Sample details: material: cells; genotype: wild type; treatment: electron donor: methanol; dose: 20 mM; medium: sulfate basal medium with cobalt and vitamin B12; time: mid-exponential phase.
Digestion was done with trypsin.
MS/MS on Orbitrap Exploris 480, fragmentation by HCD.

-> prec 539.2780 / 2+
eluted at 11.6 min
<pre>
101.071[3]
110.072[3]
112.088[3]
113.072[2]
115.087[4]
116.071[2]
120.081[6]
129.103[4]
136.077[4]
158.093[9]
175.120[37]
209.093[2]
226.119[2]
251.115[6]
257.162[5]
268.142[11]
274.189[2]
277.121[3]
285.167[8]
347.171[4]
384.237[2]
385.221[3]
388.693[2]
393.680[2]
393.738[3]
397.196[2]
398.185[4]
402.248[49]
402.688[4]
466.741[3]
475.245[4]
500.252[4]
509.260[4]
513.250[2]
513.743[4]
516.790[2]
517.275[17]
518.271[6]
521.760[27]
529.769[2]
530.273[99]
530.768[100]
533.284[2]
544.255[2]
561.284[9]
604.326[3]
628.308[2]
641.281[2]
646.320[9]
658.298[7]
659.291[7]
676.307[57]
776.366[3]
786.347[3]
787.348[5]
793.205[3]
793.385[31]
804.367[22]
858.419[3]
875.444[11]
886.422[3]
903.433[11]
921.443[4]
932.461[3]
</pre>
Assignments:
mz,ion
530.768,parent-NH3²⁺
530.273,parent-H2O²⁺
676.307,b5
402.248,y3
175.120,y1
793.385,y6
804.367,b6
517.275,y4
903.433,b7
875.444,a7
268.142,b2-NH3
158.093,y1-NH3
561.284,b4
646.320,y5
285.167,b2
659.291,b5-NH3
658.298,b5-H2O
120.081,imm. F
257.162,y2-NH3
787.348,b6-NH3
475.245,y7²⁺
500.252,y4-NH3
402.688,b6²⁺
101.071,a1
786.347,b6-H2O
466.741,y7-NH3²⁺
385.221,y3-NH3
112.088,imm. R-NH3
776.366,y6-NH3
932.461,y7-NH3
277.121,internal FE
886.422,b7-NH3
274.189,y2
384.237,y3-H2O
544.255,b4-NH3
393.680,b6-H2O²⁺
533.284,a4
628.308,y5-H2O
397.196,y6²⁺
Peptide: QRFEDQVR
Conf.: 0.99
Monoisotopic mass: 1076.5363 Da | Share of listed intensity explained: 84% | Bonds covered: 7 of 7 | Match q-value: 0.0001 | From protein: Lysine--tRNA ligase (lysS, A0A4P6HML2) | Neutral mass: 1076.541 Da